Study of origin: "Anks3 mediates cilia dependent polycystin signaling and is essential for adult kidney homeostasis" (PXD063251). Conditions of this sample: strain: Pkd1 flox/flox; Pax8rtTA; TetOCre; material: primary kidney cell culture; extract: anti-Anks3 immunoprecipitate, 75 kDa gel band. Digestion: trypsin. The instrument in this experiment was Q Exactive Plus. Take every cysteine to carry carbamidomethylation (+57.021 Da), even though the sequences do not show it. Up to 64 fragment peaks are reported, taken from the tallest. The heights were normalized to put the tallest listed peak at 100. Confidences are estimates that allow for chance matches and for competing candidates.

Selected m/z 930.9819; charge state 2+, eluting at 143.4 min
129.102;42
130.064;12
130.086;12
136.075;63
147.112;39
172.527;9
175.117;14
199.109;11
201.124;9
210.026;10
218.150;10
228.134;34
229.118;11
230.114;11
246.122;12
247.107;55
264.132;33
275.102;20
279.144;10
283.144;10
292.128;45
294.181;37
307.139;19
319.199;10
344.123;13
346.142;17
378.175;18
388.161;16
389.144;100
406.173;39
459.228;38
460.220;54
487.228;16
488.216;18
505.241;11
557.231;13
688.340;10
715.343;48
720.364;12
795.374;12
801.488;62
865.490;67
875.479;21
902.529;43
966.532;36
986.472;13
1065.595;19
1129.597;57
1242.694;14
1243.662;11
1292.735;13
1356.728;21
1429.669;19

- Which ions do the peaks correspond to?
  129.102 [y(1)-18], 130.086 [y(1)-17], 136.075 [imm Y], 147.112 [y(1)], 199.109 [internal TP], 228.134 [internal NL], 264.132 [a(2)], 275.102 [b(2)-17], 292.128 [b(2)], 294.181 [y(2)], 346.142 [internal PTM(+15.99)], 378.175 [a(3)], 388.161 [b(3)-18], 389.144 [b(3)-17], 406.173 [b(3)], 459.228 [internal PTM(+15.99)L], 487.228 [b(4)-18], 488.216 [b(4)-17], 505.241 [b(4)], 715.343 [b(6)-17], 801.488 [y(7)-64], 865.490 [y(7)], 902.529 [y(8)-64], 966.532 [y(8)], 1065.595 [y(9)-64], 1129.597 [y(9)], 1242.694 [y(10)], 1292.735 [y(11)-64], 1356.728 [y(11)]

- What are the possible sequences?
  QYNVNLYTPTM(+15.99)LIFK
Posterior probability: 99%

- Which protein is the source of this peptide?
  DnaJ homolog subfamily C member 16 (Dnajc16, Q80TN4), residues 314 to 328.

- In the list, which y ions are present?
  y1, y2, y7, y8, y9, y10 and y11.

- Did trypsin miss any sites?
  No missed sites.